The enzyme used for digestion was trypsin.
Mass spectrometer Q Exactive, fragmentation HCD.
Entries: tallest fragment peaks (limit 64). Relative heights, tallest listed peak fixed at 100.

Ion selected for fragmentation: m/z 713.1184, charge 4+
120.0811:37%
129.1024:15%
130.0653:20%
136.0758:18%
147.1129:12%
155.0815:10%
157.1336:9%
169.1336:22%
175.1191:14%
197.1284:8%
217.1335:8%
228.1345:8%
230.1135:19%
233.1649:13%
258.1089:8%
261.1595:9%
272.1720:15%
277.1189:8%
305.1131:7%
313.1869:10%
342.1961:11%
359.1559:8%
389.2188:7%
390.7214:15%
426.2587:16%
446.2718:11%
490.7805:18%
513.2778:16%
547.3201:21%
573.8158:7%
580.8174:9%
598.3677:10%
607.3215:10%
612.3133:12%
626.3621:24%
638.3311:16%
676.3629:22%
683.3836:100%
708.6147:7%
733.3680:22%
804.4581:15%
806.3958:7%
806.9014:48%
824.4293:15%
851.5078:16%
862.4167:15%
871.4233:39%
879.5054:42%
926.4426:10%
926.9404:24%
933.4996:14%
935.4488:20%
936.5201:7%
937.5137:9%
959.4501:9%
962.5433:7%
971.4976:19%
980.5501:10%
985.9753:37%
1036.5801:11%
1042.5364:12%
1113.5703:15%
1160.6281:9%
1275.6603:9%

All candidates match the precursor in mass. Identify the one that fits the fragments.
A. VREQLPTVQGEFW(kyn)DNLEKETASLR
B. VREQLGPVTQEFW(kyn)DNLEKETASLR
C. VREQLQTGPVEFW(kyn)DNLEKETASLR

B

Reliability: strong
Peak identities:
ion	m/z
b2-17^2+	120.0811
internal-GP	155.0815
internal-PV-28	169.1336
y1	175.1191
internal-PV	197.1284
internal-NL	228.1345
internal-TQ	230.1135
internal-EQ	258.1089
internal-EF	277.1189
b6^2+	342.1961
internal-TQE	359.1559
b7^2+	390.7214
y4	446.2718
b9^2+	490.7805
b4	513.2778
y5	547.3201
y10^2+	580.8174
a5	598.3677
b5	626.3621
y11^2+	638.3311
y6	676.3629
b6	683.3836
parent-18^4+	708.6147
y12^2+	733.3680
y7	804.4581
y13^2+	806.9014
a8	851.5078
y14-18^2+	862.4167
y14^2+	871.4233
b8	879.5054
y15-18^2+	926.4426
y15-17^2+	926.9404
y8	933.4996
y15^2+	935.4488
b9-18	962.5433
b9	980.5501
y16^2+	985.9753
y10	1160.6281
y11	1275.6603